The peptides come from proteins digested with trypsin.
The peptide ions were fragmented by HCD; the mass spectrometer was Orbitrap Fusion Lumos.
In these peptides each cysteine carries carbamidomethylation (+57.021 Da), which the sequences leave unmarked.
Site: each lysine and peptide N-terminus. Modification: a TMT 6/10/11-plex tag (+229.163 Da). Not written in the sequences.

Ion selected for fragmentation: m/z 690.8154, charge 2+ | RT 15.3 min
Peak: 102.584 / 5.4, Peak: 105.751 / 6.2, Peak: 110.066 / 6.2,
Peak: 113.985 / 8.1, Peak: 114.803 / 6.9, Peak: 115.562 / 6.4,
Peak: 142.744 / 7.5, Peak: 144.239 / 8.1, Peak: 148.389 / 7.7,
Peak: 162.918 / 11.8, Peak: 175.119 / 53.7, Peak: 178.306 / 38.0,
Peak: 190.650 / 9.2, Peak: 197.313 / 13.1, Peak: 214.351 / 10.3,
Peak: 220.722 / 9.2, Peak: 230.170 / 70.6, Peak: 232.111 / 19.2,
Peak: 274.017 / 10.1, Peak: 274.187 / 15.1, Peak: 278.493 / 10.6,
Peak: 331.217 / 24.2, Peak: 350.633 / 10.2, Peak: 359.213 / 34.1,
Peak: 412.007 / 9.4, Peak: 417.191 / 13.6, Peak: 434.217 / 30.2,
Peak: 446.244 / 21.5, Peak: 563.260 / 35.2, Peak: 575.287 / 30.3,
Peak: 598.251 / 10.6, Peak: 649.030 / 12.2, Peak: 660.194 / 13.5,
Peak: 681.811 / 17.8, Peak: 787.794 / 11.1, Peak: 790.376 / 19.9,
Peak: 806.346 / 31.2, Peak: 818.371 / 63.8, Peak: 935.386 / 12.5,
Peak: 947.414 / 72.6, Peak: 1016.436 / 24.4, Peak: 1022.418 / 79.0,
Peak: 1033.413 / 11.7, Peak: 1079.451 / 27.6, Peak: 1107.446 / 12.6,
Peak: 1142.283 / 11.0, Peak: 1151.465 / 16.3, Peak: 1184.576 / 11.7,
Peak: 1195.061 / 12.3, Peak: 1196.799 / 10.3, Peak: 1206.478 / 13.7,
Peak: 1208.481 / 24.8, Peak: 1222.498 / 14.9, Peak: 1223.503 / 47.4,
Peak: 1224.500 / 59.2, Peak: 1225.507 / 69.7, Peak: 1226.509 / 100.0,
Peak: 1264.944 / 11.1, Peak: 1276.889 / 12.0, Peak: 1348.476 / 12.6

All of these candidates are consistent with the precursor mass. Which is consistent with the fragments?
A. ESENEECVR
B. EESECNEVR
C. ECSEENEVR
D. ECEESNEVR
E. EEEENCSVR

A

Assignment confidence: 99%
Peak identities: 175.119 (y1) | 230.170 (intact tag) | 274.187 (y2) | 331.217 (a1) | 359.213 (b1) | 417.191 (y3-NH3) | 434.217 (y3) | 446.244 (b2) | 563.260 (y4) | 575.287 (b3) | 681.811 (prec-H2O 2+) | 790.376 (a5) | 806.346 (y6) | 818.371 (b5) | 935.386 (y7) | 947.414 (b6) | 1022.418 (y8) | 1079.451 (a7) | 1107.446 (b7)